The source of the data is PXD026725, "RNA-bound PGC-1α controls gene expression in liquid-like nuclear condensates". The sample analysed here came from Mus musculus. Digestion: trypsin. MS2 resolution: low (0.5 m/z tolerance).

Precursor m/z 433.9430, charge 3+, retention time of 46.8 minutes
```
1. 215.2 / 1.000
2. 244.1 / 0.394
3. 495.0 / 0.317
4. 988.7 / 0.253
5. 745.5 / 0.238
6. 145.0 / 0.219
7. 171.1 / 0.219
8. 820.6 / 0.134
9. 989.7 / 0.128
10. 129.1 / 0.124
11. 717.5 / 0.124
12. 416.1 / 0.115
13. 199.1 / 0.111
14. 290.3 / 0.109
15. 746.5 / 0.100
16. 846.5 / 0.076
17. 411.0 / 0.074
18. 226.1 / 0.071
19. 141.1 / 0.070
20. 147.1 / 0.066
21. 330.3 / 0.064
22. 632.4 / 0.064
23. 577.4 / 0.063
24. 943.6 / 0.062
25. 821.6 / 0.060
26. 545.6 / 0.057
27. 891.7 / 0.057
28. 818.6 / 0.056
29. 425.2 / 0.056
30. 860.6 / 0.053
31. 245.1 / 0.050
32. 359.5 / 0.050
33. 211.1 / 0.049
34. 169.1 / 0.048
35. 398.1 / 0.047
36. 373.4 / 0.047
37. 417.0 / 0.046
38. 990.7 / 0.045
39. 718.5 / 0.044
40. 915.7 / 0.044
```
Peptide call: IPTPAPRPLLPK
Chance of being right: 0.99
Other candidates: n/a
Modified residues: none
Formula: C62H106N16O14
Theoretical neutral mass: 1298.8074 Da
Precursor mass error: -0.2 ppm
Intensity explained: 39%
Bond coverage: 8 of 11
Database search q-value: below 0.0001
Protein match: SH3 domain-containing protein 19 (Sh3d19, Q91X43)
Protein's organism: Mus musculus
Measured neutral mass: 1298.807 Da
Interpreted peaks: 147.1 y1+ +K, 244.1 y2+ +P, 820.6 y7+, 411.0 y7++, 891.7 y8+ +A, 988.7 y9+ +P, 495.0 y9++, 545.6 y10++ +T, 211.1 b2+ +IP, 416.1 b8++, 943.6 b9+ +L, 129.1 y1-H2O+, 226.1 y2-H2O+, 821.6 y7+ iso1, 989.7 y9+ iso1